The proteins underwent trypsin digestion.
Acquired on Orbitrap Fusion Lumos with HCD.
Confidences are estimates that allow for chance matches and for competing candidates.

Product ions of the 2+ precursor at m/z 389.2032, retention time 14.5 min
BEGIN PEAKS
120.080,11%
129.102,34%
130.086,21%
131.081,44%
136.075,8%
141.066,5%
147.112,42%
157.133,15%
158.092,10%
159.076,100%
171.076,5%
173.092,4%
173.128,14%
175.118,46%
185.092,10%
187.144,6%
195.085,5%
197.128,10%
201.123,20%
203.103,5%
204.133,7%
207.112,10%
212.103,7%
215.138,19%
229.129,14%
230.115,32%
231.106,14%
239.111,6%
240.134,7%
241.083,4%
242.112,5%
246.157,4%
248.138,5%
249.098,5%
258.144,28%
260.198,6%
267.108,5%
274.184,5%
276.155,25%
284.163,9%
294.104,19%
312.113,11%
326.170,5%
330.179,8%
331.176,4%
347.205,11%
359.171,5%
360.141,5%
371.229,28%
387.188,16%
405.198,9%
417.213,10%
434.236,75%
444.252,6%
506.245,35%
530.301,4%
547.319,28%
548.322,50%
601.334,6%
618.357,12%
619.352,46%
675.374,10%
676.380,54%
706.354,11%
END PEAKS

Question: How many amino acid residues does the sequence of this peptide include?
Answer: Peptide length = 7 residues.

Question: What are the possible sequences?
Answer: ASLTEEK
Confidence in the match: near certain, 99%
Alternative assignments: none in contention

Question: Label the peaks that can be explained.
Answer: 129.102 = y1-H2O, 130.086 = y1-NH3, 131.081 = a2, 141.066 = b2-H2O, 147.112 = y1, 159.076 = b2, 258.144 = y2-H2O, 276.155 = y2, 360.141 = int(TEE), 387.188 = y3-H2O, 405.198 = y3, 506.245 = y4, 706.354 = y6
Another precursor seems to contribute: TGAISTAR/2 at m/z 388.72, with 175.118 = y1, 230.115 = b3, 246.157 = y2, 347.205 = y3, 434.236 = y4, 547.319 = y5, 618.357 = y6, 675.374 = y7